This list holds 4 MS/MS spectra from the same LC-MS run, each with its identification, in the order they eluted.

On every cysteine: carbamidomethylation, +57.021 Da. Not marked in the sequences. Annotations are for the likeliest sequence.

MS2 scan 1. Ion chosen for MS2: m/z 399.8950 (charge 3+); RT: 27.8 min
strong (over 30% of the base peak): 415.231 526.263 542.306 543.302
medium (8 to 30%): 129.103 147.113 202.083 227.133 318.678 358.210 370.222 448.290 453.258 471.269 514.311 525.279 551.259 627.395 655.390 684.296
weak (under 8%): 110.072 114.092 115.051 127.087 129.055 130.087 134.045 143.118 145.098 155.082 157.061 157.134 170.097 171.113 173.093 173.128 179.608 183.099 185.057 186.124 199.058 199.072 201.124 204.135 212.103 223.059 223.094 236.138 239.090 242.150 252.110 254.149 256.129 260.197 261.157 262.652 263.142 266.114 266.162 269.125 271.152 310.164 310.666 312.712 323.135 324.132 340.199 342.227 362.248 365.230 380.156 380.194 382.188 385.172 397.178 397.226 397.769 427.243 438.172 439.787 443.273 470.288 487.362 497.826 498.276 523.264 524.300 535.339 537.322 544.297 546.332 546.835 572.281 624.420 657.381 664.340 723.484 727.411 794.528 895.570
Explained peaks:
115.051,internal GG
127.087,internal GP-CO
129.103,y1-H2O
130.087,y1-NH3
145.098,internal TA-CO
147.113,y1
155.082,internal GP
173.093,internal TA
173.128,internal VT-CO
179.608,y4 2+
186.124,y2-H2O
201.124,internal VT
204.135,y2
212.103,internal GPG
227.133,b4-H2O 2+
236.138,b4 2+
242.150,internal IQ
261.157,y3
262.652,b5-H2O 2+
263.142,b5-NH3 2+
269.125,internal GPGG
271.152,b2
340.199,y4-H2O
342.227,a3
358.210,y4
370.222,b3
415.231,y5
443.273,a4
453.258,b4-H2O
471.269,b4
514.311,a5
524.300,b5-H2O
525.279,b5-NH3
526.263,y6-NH3
542.306,b5
627.395,a6
655.390,b6
727.411,y8
Ranking:
1. RNVTAIQGPGGK 0.99

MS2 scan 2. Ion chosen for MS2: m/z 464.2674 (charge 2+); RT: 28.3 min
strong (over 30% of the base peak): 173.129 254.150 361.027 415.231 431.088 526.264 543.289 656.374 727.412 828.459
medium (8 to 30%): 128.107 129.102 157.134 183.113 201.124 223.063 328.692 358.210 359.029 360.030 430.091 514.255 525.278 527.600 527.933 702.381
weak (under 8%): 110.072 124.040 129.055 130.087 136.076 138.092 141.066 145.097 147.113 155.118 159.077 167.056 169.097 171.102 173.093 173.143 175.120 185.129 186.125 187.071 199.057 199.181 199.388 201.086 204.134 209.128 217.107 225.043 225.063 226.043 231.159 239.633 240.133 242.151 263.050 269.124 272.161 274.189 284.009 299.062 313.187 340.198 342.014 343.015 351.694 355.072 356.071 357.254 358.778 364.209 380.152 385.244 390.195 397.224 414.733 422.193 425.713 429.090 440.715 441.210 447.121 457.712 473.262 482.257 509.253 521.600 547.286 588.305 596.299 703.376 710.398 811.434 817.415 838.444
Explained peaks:
129.102,y1-H2O
130.087,y1-NH3
145.097,internal TA-CO
147.113,y1
157.134,internal AI-CO
173.093,internal TA
173.129,a2
183.113,b2-H2O
185.129,internal AI
186.125,y2-H2O
201.124,b2
204.134,y2
242.151,internal IQ
254.150,b3-H2O
269.124,internal GPGG
272.161,b3
313.187,internal AIQ
328.692,y7 2+
340.198,y4-H2O
358.210,y4
364.209,y8 2+
385.244,b4
414.733,y9 2+
415.231,y5
526.264,y6-NH3
543.289,y6
656.374,y7
727.412,y8
811.434,y9-NH3
828.459,y9
Ranking:
1. VTAIQGPGGK 0.99

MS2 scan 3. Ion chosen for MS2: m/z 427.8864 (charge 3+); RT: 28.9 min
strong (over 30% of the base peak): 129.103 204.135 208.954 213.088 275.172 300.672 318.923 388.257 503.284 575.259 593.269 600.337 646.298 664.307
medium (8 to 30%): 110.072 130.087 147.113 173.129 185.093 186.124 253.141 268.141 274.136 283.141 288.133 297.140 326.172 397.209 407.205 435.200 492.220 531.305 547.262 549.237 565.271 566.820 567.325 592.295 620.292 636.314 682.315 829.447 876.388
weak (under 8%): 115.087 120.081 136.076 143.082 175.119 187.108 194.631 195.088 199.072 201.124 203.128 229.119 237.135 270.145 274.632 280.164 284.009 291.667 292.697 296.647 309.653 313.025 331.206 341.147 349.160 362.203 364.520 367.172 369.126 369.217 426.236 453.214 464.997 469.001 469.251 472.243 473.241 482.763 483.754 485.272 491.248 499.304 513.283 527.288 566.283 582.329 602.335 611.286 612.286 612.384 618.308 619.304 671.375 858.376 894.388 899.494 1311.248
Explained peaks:
110.072,imm. H
129.103,y1-H2O
130.087,y1-NH3
147.113,y1
185.093,internal PD-CO
186.124,y2-H2O
187.108,y2-NH3
194.631,y4 2+
195.088,internal HG
199.072,b2-H2O
201.124,internal DI-CO
204.135,y2
213.088,internal PD
229.119,internal DI
237.135,internal VH
270.145,internal TAP
275.172,y3
291.667,y6-H2O 2+
297.140,b6-H2O 2+
300.672,y6 2+
326.172,internal PDI
367.172,internal HGTA
388.257,y4
397.209,internal APDI
435.200,b4-H2O
453.214,b4
483.754,y10 2+
485.272,y5-H2O
492.220,b5-H2O
503.284,y5
582.329,y6-H2O
593.269,b6-H2O
600.337,y6
611.286,b6
664.307,b7-H2O
671.375,y7
682.315,b7
829.447,y9
876.388,b9-H2O
Ranking:
1. ESVHGTAPDIAGK 0.99

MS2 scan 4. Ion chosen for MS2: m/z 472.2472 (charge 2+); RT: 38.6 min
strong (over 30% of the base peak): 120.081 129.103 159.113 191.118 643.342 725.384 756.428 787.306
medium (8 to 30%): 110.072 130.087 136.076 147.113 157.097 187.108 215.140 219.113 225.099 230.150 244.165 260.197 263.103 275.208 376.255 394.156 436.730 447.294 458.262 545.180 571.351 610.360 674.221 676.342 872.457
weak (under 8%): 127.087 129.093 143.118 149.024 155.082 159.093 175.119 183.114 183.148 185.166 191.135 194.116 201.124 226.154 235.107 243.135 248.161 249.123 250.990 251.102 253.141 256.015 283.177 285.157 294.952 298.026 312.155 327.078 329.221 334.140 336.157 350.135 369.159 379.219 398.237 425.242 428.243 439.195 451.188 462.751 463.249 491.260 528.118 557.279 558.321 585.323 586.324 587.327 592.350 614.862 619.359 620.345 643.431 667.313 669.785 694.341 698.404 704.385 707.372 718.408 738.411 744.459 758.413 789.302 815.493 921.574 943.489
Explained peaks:
120.081,imm. F
129.103,y1-H2O
130.087,y1-NH3
136.076,imm. Y
147.113,y1
191.118,a2
219.113,b2
275.208,y2
334.140,b3
336.157,internal YAT
350.135,internal DYA
376.255,y3
436.730,y7 2+
447.294,y4
592.350,y5-H2O
610.360,y5
707.372,y6-H2O
725.384,y6
872.457,y7
943.489,precursor
Ranking:
1. AFDYATKK 0.99

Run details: Organism(s): Homo sapiens. Fragmentation = HCD.